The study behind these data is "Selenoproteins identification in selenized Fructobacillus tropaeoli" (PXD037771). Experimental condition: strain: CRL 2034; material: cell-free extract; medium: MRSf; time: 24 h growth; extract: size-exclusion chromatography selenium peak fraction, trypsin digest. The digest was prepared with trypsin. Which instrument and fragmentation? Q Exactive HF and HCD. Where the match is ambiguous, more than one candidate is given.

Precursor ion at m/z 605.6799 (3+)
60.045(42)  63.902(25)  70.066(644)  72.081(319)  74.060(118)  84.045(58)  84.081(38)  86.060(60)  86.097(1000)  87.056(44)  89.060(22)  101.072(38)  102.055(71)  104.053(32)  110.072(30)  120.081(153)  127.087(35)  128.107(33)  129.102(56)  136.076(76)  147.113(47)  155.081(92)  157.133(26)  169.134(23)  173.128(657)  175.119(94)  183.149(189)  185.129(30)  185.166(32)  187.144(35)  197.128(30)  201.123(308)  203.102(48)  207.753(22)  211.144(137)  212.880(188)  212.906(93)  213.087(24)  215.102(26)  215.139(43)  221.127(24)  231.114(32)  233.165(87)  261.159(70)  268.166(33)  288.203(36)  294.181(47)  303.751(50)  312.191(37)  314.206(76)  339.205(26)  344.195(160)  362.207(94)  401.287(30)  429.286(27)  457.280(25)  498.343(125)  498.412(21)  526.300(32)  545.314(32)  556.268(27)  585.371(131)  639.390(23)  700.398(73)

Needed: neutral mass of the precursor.
1814.018 Da, which is the difference m/z − 1.00728 multiplied by 3.

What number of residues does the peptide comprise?
Its length is 16 residues.

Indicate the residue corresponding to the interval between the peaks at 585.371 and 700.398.
The two peaks differ by 115.027; this matches aspartate (D), residue mass 115.027.

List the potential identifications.
SILFTLPLTEDSPILR 99%

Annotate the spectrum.
- 60.045: a1
- 70.066: P immonium
- 74.060: T immonium
- 84.045: E-H2O immonium
- 86.097: L/I immonium
- 102.055: E immonium
- 120.081: F immonium
- 173.128: a2
- 175.119: y1
- 183.149: LP-CO internal
- 187.144: TL-CO internal
- 197.128: TL-H2O internal
- 201.123: b2
- 211.144: LP internal
- 215.139: TL internal
- 233.165: LF-CO internal
- 261.159: LF internal
- 288.203: y2
- 294.181: TLP-H2O internal
- 312.191: TLP internal
- 314.206: b3
- 344.195: LFT-H2O internal
- 362.207: LFT internal
- 401.287: y3
- 498.343: y4
- 585.371: y5
- 700.398: y6

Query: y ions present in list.
y1, y2, y3, y4, y5 and y6.

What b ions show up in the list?
b2 and b3.

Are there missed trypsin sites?
The peptide contains none.